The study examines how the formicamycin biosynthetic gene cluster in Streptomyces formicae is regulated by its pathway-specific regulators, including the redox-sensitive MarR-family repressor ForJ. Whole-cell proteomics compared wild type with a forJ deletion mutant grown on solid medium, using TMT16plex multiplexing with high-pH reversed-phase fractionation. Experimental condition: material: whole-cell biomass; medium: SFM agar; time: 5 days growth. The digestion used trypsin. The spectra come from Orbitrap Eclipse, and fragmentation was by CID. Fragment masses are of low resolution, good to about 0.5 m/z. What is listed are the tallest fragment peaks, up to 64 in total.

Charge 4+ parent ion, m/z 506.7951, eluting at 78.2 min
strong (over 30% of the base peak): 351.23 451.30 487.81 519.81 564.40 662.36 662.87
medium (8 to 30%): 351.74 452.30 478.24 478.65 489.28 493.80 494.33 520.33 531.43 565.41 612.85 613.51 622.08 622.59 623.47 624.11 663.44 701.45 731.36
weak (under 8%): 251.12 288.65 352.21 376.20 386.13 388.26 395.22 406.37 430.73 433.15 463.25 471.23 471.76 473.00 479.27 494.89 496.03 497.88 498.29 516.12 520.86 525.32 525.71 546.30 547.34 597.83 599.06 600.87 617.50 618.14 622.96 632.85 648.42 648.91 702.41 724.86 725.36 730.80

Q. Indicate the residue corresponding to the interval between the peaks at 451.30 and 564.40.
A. Gap of 113.10 observed, consistent with residue mass 113.08 for leucine or isoleucine (L/I).

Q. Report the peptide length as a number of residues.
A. 11 residues in total.

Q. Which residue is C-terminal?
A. It is lysine (K).

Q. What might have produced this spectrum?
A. (tmtpro)-RDFTVDWVHLK(tmtpro)
Estimated confidence: almost certain

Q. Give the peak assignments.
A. y1 451.30, y2 564.40, y3 701.45, y3^2 351.23, y5^2 493.80, b6^2 519.81, b7^2 612.85, b8^2 662.36, b9^2 731.36, b9^3 487.81, y1 M+1 452.30, y2 M+1 565.41, y3 M+1 702.41

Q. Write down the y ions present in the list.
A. y1, y2, y3 and y5.